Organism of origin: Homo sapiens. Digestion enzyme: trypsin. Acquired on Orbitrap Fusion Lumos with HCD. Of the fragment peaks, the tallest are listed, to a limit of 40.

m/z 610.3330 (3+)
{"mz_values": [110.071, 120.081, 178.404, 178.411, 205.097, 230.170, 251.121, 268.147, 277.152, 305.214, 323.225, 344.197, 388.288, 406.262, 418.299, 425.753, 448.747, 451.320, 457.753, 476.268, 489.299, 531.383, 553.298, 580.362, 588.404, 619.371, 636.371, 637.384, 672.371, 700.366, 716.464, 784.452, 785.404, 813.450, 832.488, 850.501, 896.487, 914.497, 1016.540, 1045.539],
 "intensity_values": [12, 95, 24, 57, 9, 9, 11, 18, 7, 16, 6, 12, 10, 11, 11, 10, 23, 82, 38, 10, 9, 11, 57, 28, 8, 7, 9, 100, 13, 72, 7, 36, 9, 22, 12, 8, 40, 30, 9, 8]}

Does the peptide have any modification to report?
Yes, it has a TMTpro tag on the N-terminus, oxidation on M2 and a TMTpro tag on K10.

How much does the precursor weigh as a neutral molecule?
Neutral mass: 1827.977 Da; formula: (m/z − 1.00728) × 3.

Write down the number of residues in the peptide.
Number of residues: 10.

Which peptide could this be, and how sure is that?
{"[TMTpro]-TM[Oxidation]FLTMFGEK[TMTpro]": "almost certain, 99%"}

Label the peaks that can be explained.
637.384 -> y3; 120.081 -> Imm-F; 451.320 -> y1; 700.366 -> b3; 553.298 -> b2; 896.487 -> b5-H2O; 784.452 -> y4; 914.497 -> b5; 580.362 -> y2; 813.450 -> b4; 305.214 -> cleaved tag; 672.371 -> a3; 406.262 -> b1; 636.371 -> b3-CH4SO; 489.299 -> b2-CH4SO; 205.097 -> int FG; 1016.540 -> y6; 1045.539 -> b6; 850.501 -> b5-CH4SO; 619.371 -> y3-H2O

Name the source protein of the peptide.
Myosin regulatory light polypeptide 9 (MYL9, P24844), residues 84 to 93; the same sequence is also encoded elsewhere (other genes: 2).

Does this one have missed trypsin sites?
None present.